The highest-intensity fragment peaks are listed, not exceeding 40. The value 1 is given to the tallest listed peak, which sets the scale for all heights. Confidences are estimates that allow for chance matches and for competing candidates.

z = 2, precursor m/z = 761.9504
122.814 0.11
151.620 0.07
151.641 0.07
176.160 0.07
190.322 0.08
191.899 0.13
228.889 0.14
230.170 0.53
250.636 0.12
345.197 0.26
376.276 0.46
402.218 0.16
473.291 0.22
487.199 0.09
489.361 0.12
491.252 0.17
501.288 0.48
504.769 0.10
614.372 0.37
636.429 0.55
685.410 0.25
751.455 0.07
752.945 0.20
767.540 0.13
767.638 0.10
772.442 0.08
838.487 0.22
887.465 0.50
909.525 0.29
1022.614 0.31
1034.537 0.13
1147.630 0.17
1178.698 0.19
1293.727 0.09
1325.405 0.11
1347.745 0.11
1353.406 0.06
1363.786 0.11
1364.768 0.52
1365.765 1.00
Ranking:
* [TMT6plex]-DGVLASDFLK[TMT6plex], 0.99
Chemical formula: C64[13C]8H117N13[15N]2O20; Calculated monoisotopic mass: 1521.8808 Da; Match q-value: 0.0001; Protein match: tRNA uridine 5-carboxymethylaminomethyl modification enzyme MnmG (mnmG, A0AAX0JY91); Protein positions: 510-519; Taxon: Lacticaseibacillus rhamnosus; Residues the ladder does not order: none
Ions assigned: 376.28 is y1 | 489.36 is y2 | 636.43 is y3 | 751.46 is y4 | 838.49 is y5 | 909.53 is y6 | 1022.61 is y7 | 1178.70 is y9 | 345.20 is b1 | 402.22 is b2 | 501.29 is b3 | 614.37 is b4 | 685.41 is b5 | 772.44 is b6 | 887.47 is b7 | 1034.54 is b8 | 1147.63 is b9 | 473.29 is a3 | 752.95 is p-H2O²⁺ | 230.17 is tag ion

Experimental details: Organism: Lacticaseibacillus rhamnosus. Experimental condition: strain: BS-Pro-8 (KCTC 15876BP); material: bacterial vesicles (extracellular vesicles and cell-derived vesicles, pooled); method: TMT 6-plex, nano-LC C18, Orbitrap Exploris 480; tmt channels: extracellular vesicles and cell-derived vesicles. Enzyme used for proteolysis: trypsin. Note that fragmentation was by HCD.